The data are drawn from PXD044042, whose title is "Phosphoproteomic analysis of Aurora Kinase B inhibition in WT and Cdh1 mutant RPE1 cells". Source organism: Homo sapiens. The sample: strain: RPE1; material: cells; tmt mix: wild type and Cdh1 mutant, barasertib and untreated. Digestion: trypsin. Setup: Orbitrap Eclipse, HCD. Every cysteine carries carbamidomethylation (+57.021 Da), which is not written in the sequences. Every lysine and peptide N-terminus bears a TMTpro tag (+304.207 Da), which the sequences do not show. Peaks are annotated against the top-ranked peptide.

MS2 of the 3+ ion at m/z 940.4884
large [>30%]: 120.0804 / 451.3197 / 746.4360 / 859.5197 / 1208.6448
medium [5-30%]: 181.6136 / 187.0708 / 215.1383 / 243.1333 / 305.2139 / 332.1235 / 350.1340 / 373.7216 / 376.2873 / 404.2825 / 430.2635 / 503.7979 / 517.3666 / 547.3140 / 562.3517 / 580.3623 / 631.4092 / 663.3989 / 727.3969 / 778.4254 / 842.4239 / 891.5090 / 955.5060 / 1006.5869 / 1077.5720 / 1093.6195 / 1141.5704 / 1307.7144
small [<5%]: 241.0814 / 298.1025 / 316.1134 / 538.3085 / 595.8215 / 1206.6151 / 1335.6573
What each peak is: [(120.0804, "imm F"), (187.0708, "internal-EG"), (215.1383, "internal-LE-CO"), (243.1333, "internal-LE"), (298.1025, "internal-EEG-H2O"), (305.2139, "whole tag"), (316.1134, "internal-EEG"), (332.1235, "internal-FSD-H2O"), (350.1340, "internal-FSD"), (376.2873, "a1"), (404.2825, "b1"), (451.3197, "y1"), (517.3666, "b2"), (562.3517, "y2-H2O"), (580.3623, "y2"), (631.4092, "b3"), (663.3989, "y3-CH4SO"), (727.3969, "y3"), (746.4360, "b4"), (778.4254, "y4-CH4SO"), (842.4239, "y4"), (859.5197, "b5"), (891.5090, "y5-CH4SO"), (955.5060, "y5"), (1006.5869, "b6"), (1077.5720, "y7-CH4SO"), (1093.6195, "b7"), (1141.5704, "y7"), (1206.6151, "y8-CH4SO"), (1208.6448, "b8"), (1307.7144, "b9"), (1335.6573, "y9-CH4SO")]
Hits:
* VINDLFSDVLEEGELDM[Oxidation]EK, probability 99%
Calculated mass: 2818.4443 Da | Bonds covered: 15 of 18 | Source protein: Anillin (ANLN, Q9NQW6) | Location: 564-582 | Protein's organism: Homo sapiens